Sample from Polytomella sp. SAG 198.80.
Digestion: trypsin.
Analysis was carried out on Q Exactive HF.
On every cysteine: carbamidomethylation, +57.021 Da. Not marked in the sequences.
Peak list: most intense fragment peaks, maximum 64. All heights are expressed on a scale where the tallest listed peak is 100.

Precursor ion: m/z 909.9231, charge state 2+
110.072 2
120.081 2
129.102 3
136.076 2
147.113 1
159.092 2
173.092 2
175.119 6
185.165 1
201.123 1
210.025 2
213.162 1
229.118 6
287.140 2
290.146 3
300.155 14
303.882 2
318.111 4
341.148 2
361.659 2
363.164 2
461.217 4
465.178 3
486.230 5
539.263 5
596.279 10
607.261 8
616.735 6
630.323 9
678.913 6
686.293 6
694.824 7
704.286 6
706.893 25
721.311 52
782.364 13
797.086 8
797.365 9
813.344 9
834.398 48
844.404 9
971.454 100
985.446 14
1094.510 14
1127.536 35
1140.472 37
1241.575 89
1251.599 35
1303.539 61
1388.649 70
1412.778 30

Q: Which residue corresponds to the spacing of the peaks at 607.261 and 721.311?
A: Here the gap is 114.050, a match for asparagine (N) with its residue mass of 114.043.

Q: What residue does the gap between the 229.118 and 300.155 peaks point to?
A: The gap amounts to 71.037; the matching residue is alanine (A) at residue mass 71.037.

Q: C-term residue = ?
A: Arginine (R)

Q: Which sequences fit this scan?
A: IDAMFNGVHINSTEDR
ID confidence: 99%

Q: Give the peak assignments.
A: 110.072 -> immonium H; 120.081 -> immonium F; 175.119 -> y1; 201.123 -> a2; 229.118 -> b2; 290.146 -> y2; 300.155 -> b3; 318.111 -> int DAM; 465.178 -> int DAMF; 486.230 -> y8(2+); 607.261 -> y5; 694.824 -> y12(2+); 704.286 -> y6-NH3; 721.311 -> y6; 834.398 -> y7; 971.454 -> y8; 985.446 -> b9; 1127.536 -> y10; 1241.575 -> y11; 1388.649 -> y12

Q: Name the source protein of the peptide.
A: Glucose-6-phosphate isomerase (PPAR00522_LOCUS15570, A0A7S0YIS7, Polytomella parva), residues 142 to 157; number of other genes with the same peptide: 1.

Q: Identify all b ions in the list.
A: b2, b3 and b9.

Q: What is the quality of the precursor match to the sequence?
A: theoretical_mz=909.9256; error=-2.7 ppm.